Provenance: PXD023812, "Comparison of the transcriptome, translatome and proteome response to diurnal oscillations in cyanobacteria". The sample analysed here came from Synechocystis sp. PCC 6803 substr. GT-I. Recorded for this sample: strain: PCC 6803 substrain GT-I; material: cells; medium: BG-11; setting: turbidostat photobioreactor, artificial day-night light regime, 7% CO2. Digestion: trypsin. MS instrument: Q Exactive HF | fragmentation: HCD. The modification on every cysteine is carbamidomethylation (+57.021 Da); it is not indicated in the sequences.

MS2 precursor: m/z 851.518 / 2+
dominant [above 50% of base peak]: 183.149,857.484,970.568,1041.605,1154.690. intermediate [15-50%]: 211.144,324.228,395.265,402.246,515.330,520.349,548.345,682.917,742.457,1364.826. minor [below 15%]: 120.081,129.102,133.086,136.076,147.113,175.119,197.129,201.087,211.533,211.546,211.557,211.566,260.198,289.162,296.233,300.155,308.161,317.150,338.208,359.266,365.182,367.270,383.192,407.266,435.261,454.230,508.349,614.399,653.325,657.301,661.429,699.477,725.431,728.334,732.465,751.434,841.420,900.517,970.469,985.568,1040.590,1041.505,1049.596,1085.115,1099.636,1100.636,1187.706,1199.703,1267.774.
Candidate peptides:
1. (pyro)-QIIPILAIDQVIINR (99%)
Mods: cyclisation to pyroglutamate on the N-terminus
Matched intensity: 80%
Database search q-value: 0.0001
Observed mass: 1701.021 Da
Peak annotations:
m/z 175.119: y1
m/z 289.162: y2
m/z 402.246: y3
m/z 515.330: y4
m/z 614.399: y5
m/z 742.457: y6
m/z 857.484: y7
m/z 970.568: y8
m/z 1041.605: y9
m/z 1154.690: y10
m/z 1267.774: y11
m/z 1364.826: y12
m/z 682.917: y12^2
m/z 338.208: b3
m/z 435.261: b4
m/z 548.345: b5
m/z 661.429: b6
m/z 732.465: b7
m/z 1187.706: b11
m/z 725.431: y6-NH3
m/z 197.129: a2
m/z 407.266: a4
m/z 520.349: a5
m/z 183.149: int. IP-CO
m/z 211.144: int. IP
m/z 300.155: int. AID
m/z 324.228: int. IIP
m/z 395.265: int. PILA
m/z 508.349: int. PILAI